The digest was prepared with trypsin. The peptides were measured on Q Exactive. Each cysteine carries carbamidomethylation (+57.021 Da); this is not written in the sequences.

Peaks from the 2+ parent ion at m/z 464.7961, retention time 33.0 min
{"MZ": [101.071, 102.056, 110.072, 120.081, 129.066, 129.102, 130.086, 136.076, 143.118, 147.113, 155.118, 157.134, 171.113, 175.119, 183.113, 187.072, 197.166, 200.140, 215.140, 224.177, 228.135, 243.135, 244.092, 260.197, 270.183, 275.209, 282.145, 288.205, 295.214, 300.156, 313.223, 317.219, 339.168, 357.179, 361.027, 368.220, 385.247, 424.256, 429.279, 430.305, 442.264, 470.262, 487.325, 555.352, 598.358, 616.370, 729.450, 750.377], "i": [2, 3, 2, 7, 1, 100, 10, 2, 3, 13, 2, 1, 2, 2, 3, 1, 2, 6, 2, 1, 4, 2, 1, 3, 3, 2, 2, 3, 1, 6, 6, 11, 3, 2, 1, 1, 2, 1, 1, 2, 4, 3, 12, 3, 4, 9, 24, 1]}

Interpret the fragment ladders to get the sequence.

A precursor at m/z 464.7961 with charge 2+ means a neutral mass of 927.578 Da.

Reading from the C-terminal end, the y series starts at water plus a proton (19.018):
y1 147.113: +128.095 = K
y2 260.197: +113.084 = L/I
y3 317.219: +57.022 = G
y4 430.305: +113.086 = L/I
y5 487.325: +57.020 = G
y6 616.370: +129.045 = E
y7 729.450: +113.080 = L/I
MH+ - last y ion: 199.13 = perhaps A + K (order unknown)

b fragments, read from the N-terminus, starting with one proton (1.007):
b2 200.140: +199.133 = perhaps A + K (order unknown)
b3 313.223: +113.083 = L/I
b4 442.264: +129.041 = E

The steps fix <199.133>LEGLGLK, where a mass stands for residues that they leave open. Read L as L or I.

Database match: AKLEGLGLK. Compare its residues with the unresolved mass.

199.133 Da is AK, whose residues add up to 199.132.
Total: 927.575 Da calculated, 927.578 Da from the precursor.

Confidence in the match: 99%
Annotated peaks:
imm. E 102.056
y1-H2O 129.102
y1-NH3 130.086
y1 147.113
b2-NH3 183.113
b2 200.140
internal-GLG 228.135
y2 260.197
internal-LEG-H2O 282.145
b3-H2O 295.214
internal-LEG 300.156
b3 313.223
y3 317.219
internal-EGLG 357.179
b4-H2O 424.256
y8²⁺ 429.279
y4 430.305
b4 442.264
y5 487.325
y6-H2O 598.358
y6 616.370
y7 729.450